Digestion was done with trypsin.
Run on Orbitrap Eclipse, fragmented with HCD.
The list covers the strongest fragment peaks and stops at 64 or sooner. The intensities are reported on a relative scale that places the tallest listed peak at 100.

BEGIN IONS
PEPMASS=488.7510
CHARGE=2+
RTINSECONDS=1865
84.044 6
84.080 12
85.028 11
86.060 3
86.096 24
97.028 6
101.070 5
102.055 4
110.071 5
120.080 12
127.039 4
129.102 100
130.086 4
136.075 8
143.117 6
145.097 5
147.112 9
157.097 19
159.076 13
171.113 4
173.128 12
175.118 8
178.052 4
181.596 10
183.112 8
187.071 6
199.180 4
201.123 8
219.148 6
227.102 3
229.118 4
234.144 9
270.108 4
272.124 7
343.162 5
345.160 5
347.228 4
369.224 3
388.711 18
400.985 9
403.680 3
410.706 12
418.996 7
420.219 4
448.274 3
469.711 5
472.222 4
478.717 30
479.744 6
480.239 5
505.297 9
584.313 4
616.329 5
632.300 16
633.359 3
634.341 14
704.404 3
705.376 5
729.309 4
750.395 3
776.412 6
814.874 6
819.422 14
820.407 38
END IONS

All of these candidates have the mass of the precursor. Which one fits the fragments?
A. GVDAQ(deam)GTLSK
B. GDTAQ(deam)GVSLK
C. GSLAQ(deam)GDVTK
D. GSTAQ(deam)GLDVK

A, sequence GVDAQ(deam)GTLSK.

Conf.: 99%
Ions assigned: 84.080 (K-NH3 immonium); 86.096 (L/I immonium); 129.102 (a2); 130.086 (y1-NH3); 147.112 (y1); 157.097 (b2); 159.076 (GT internal); 173.128 (LS-CO internal); 183.112 (LS-H2O internal); 187.071 (DA internal); 201.123 (LS internal); 234.144 (y2); 272.124 (b3); 343.162 (b4); 347.228 (y3); 410.706 (y8²⁺); 448.274 (y4); 479.744 (prec-H2O²⁺); 480.239 (prec-NH3²⁺); 505.297 (y5); 616.329 (y6-H2O); 634.341 (y6); 705.376 (y7); 820.407 (y8)